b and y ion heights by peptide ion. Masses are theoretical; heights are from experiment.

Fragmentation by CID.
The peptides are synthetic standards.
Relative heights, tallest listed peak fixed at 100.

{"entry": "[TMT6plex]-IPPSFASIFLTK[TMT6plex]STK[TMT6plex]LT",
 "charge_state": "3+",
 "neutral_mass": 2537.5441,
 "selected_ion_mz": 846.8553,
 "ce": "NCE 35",
 "mz_array": [343.254,440.307,568.376,618.900,675.442,691.455,748.976,778.487,881.039,884.553,924.555,958.087,1001.603,1050.130,1098.656,1135.745,1236.793,1349.877,1496.945],
 "intensity_array": [11,5,1,2,2,2,3,4,2,1,1,2,3,6,100,1,2,1,2],
 "annotation": ["b1","b2","y6^2","y7^2","y8^2","y4","y9^2","y5","b12^2","y12^2","b13^2","y13^2","y14^2","y15^2","y16^2","y6","y7","y8","y9"]}

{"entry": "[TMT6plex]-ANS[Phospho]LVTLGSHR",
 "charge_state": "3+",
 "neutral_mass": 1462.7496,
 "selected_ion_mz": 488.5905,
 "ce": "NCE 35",
 "mz_array": [175.119,285.161,335.685,385.219,399.210,456.231,569.315,582.249,645.326,670.363,695.333,794.401],
 "intensity_array": [2,2,6,1,4,100,3,1,3,6,3,3],
 "annotation": ["y1","y5^2","y6^2","y7^2","y3","y4","y5","b3","b10^2","y6","b4","b5"]}

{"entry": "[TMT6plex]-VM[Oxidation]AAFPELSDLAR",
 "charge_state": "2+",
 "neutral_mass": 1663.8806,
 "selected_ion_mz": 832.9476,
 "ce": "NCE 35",
 "mz_array": [329.239,359.240,474.267,476.274,547.311,561.299,618.348,668.832,674.383,765.417,803.426,862.469,900.479,991.512,1047.547,1104.596,1118.584,1189.621,1191.628,1306.655,1336.657,1490.776],
 "intensity_array": [44,72,6,22,22,11,33,11,78,100,17,11,100,50,33,22,22,22,6,89,39,17],
 "annotation": ["b1","y3","y4","b2","b3","y5","b4","y12^2","y6","b5","y7","b6","y8","b7","y9","b8","y10","y11","b9","b10","y12","b12"]}

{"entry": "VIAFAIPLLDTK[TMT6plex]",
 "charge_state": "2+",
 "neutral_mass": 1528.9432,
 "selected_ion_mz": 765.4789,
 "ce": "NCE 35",
 "mz_array": [376.276,431.265,458.289,477.323,502.302,514.831,592.350,615.386,623.884,659.403,705.434,712.439,715.945,818.518,825.523,915.571,938.607,1028.655,1053.634,1099.692,1154.682],
 "intensity_array": [5,2,4,3,20,1,9,38,3,4,4,3,1,2,2,100,5,9,1,3,2],
 "annotation": ["y1","b4","y6^2","y2","b5","y7^2","y3","b6","y9^2","y10^2","y4","b7","y11^2","y5","b8","y6","b9","y7","b10","y8","b11"]}

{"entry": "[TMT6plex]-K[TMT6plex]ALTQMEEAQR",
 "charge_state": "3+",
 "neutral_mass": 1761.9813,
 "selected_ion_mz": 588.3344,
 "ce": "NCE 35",
 "mz_array": [175.119,294.218,303.178,329.736,374.215,386.278,436.802,496.727,500.831,503.257,553.269,566.352,630.873,632.300,658.465,695.394,730.913,763.340,771.549,794.942,872.597,891.399,992.447,1000.656,1105.531,1131.696,1176.568],
 "intensity_array": [6,12,1,23,22,34,17,1,44,21,5,43,63,23,3,100,38,14,6,42,3,7,19,6,4,2,5],
 "annotation": ["y1","b1^2","y2","b2^2","y3","b3^2","b4^2","y8^2","b5^2","y4","y9^2","b6^2","b7^2","y5","b2","b8^2","b9^2","y6","b3","b10^2","b4","y7","y8","b5","y9","b6","y10"]}